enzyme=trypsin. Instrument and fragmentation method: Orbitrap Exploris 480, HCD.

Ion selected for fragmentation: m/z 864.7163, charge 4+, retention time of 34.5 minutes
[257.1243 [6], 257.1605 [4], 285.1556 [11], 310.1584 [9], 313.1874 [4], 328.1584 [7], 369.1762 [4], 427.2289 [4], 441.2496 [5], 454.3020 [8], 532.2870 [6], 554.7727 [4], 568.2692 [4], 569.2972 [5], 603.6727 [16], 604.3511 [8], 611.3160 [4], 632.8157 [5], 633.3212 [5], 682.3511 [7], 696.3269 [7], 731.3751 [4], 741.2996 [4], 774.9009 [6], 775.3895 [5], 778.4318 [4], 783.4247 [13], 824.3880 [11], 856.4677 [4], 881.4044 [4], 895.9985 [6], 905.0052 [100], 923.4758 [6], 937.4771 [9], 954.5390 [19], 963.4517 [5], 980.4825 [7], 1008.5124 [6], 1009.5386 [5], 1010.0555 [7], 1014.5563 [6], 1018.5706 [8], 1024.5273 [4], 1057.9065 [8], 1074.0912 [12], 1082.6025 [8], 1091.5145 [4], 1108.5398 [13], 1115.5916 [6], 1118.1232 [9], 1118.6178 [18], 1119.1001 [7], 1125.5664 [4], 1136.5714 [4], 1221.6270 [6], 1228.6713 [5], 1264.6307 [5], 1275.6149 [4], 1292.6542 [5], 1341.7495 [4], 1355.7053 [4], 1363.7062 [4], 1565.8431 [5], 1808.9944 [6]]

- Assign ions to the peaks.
  454.3020 [y4], 1014.5563 [y9], 1115.5916 [y10 +T], 1228.6713 [y11 +L], 1341.7495 [y12 +L], 778.4318 [y14²⁺ +DV], 856.4677 [y16²⁺ +GV], 1808.9944 [y17 +P], 905.0052 [y17²⁺], 603.6727 [y17³⁺], 954.5390 [y18²⁺ +V], 1018.5706 [y19²⁺ +Q], 1082.6025 [y20²⁺ +Q], 1118.1232 [y21²⁺ +A], 1057.9065 [y30³⁺], 285.1556 [b3 +GNL], 568.2692 [b6 +PGE], 881.4044 [b9 +NQA], 980.4825 [b10 +V], 1108.5398 [b11 +Q], 1221.6270 [b12 +I], 1292.6542 [b13 +A], 895.9985 [y17-H2O²⁺], 1010.0555 [y19-NH3²⁺], 1074.0912 [y20-NH3²⁺], 963.4517 [b10-NH3], 1091.5145 [b11-NH3], 1275.6149 [b13-NH3], 257.1605 [a3], 257.1243 [int QQ], 313.1874 [int QIA], 369.1762 [int PGVD], 427.2289 [int QAVQ], 1118.6178 [y21²⁺+i]

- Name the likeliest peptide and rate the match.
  {"GNLPGENQAVQIAQQVPGVDVLLTGHTHQPIPK": "99%"}

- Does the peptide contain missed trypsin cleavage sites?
  None were missed.